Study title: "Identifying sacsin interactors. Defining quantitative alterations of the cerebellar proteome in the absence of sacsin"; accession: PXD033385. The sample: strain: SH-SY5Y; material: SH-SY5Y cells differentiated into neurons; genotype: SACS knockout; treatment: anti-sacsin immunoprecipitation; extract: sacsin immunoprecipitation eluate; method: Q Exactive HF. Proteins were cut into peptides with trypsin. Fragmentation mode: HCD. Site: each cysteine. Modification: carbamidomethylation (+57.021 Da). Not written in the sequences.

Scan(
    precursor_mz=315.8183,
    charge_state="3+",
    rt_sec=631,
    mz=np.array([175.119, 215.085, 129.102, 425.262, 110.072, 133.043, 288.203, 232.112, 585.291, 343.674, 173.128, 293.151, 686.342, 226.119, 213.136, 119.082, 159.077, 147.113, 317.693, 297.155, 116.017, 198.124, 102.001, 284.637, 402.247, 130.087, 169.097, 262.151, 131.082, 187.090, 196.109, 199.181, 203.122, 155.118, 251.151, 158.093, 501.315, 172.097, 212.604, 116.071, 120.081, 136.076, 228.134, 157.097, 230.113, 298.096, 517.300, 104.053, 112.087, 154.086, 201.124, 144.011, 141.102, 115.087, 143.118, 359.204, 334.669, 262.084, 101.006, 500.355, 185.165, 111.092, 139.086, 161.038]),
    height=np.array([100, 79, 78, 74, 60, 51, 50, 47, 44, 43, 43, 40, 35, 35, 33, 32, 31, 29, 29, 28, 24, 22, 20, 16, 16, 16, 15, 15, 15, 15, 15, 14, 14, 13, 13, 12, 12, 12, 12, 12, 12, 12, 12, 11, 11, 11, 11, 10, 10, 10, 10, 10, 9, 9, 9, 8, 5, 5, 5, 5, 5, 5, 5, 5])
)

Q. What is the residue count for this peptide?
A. Number of residues: 7.

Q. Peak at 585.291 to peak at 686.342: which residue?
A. Peak-to-peak difference 101.051; matches threonine (T), residue mass 101.048.

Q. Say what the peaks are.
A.
- 175.119: y1
- 288.203: y2
- 425.262: y3
- 213.136: y3^2
- 585.291: y4
- 293.151: y4^2
- 686.342: y5
- 343.674: y5^2
- 158.093: y1-NH3
- 284.637: y4-NH3^2
- 334.669: y5-H2O^2
- 133.043: a1
- 232.112: a2
- 173.128: int(VT-CO)
- 201.124: int(VT)
- 251.151: int(HL)
- 262.084: int(TC)
- 298.096: int(CH)
- 110.072: imm(H)
- 112.087: imm(R-NH3)

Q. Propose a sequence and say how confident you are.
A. CVTCHLR, near certain

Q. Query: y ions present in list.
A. y1, y2, y3, y4 and y5.